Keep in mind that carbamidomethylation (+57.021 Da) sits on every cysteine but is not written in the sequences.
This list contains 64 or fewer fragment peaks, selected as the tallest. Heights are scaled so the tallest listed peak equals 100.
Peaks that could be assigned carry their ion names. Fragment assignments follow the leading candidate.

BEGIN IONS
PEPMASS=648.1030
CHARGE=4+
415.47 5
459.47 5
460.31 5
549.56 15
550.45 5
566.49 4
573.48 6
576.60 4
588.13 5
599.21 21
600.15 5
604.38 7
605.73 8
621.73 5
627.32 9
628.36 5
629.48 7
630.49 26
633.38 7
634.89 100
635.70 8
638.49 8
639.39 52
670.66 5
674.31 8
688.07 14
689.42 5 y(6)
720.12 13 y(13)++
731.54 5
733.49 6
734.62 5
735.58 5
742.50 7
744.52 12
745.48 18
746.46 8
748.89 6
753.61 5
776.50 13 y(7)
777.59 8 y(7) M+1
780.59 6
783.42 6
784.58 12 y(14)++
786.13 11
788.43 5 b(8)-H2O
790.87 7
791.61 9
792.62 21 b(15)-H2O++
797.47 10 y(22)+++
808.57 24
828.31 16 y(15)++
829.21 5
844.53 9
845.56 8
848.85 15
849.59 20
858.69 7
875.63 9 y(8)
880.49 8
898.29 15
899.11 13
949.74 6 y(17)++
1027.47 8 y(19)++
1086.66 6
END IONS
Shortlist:
1. EAVVHGVNESEVTHIIVSTQLISK (confidence 0.99)
Monoisotopic mass: 2588.3810 Da; Bonds covered: 9 of 23; Residues whose order the peaks leave open: E1-A2, V3-H5, G6-V7, N8-E9, V12-I16, T19-K24

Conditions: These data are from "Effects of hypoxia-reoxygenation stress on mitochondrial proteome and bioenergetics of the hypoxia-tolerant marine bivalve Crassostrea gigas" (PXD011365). The sample originates from Magallana gigas. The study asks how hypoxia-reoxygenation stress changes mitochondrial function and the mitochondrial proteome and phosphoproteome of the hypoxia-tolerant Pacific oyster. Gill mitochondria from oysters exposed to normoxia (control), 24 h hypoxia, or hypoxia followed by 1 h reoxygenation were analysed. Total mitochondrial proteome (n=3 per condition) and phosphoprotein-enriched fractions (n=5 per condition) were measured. Conditions of this sample: material: gill mitochondria; extract: phosphoprotein-enriched mitochondrial proteins. The protein sample was treated with trypsin for digestion. Fragments were measured at unit resolution, so match them within 0.5 m/z.